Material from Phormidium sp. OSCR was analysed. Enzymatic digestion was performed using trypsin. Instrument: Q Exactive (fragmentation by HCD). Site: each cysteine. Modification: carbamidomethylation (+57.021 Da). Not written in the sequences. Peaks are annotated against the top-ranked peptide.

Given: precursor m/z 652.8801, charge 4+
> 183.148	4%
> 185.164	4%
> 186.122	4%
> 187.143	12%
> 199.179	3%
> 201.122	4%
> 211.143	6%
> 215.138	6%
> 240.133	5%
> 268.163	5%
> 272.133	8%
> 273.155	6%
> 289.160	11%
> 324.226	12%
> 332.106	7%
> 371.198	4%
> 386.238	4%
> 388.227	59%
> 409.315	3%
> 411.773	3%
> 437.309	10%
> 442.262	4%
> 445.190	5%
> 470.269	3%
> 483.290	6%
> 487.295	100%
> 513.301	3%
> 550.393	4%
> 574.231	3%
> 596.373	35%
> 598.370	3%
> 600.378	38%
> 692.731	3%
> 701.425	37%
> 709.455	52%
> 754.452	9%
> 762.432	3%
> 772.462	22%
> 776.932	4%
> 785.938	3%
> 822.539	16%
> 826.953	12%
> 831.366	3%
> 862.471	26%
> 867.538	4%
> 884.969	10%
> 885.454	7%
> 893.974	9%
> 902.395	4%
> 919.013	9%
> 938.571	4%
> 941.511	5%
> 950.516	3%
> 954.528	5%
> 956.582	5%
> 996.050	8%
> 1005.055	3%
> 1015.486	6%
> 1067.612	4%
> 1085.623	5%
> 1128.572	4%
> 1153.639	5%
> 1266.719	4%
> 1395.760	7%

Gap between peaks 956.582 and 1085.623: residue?
Observed 129.041, residue mass 129.043, matched to glutamate (E).

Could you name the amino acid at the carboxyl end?
R, arginine.

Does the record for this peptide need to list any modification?
Modifications to report: none.

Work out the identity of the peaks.
289.16  y2+
388.23  y3+
487.30  y4+
600.38  y5+
701.43  y6+
772.46  y7+
956.58  y9+
1085.62  y10+
785.94  y14++
893.97  y16++
950.52  y17++
273.16  b3+
483.29  b5+
596.37  b6+
709.46  b7+
822.54  b8+
411.77  b8++
1153.64  b11+
1266.72  b12+
1395.76  b13+
762.43  b14++
826.95  b15++
862.47  b16++
919.01  b17++
954.53  b18++
1005.06  b19++
272.13  y2-NH3+
371.20  y3-NH3+
470.27  y4-NH3+
754.45  y7-H2O+
867.54  y8-H2O+
938.57  y9-H2O+
1067.61  y10-H2O+
776.93  y14-H2O++
884.97  y16-H2O++
885.45  y16-NH3++
941.51  y17-H2O++
996.05  b19-H2O++
183.15  int(PL-CO)
186.12  int(GK)
187.14  int(TL-CO)
201.12  int(IS)
211.14  int(PL)
215.14  int(TL)
324.23  int(PLL)
332.11  int(SED)
437.31  int(PLLI)
442.26  int(KEAL)
445.19  int(ISED)
550.39  int(PLLII)

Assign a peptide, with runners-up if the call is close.
SGKPLLIISEDIEKEALATLVVNR (high)

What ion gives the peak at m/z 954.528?
m/z 954.528: b18++, the first 18 residues (SGKPLLIISEDIEKEALA), charge 2+.